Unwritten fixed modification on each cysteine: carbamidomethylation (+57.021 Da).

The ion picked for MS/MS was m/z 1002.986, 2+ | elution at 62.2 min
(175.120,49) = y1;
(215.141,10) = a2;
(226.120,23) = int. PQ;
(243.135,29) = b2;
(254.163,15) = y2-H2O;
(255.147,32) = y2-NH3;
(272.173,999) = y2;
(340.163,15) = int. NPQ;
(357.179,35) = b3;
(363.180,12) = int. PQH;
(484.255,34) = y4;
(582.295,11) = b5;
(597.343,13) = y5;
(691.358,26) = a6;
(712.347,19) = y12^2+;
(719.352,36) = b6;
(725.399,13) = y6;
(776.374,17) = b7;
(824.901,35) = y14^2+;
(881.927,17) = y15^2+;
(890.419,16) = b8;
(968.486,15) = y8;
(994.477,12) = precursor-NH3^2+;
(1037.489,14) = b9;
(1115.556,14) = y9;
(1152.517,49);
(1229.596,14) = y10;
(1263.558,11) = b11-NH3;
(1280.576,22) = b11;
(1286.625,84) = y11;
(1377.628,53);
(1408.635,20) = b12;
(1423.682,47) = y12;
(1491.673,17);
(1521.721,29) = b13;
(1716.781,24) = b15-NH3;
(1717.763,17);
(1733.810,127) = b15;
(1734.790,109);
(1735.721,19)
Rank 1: LENPQHGNFNEQLPDPR
Conf.: 99%
Elemental formula: C86H129N27O29
Calculated mass: 2003.9450 Da
Bonds covered: 12 of 16
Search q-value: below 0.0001
Measured neutral mass: 2003.957 Da

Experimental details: Organism(s): Bombyx mori. Recorded for this sample: material: whole animal; time: egg, freshly laid (white); stage: egg. Protease for the digest: trypsin. The fragmentation method was HCD, and the measurements were made on Orbitrap Exploris 480.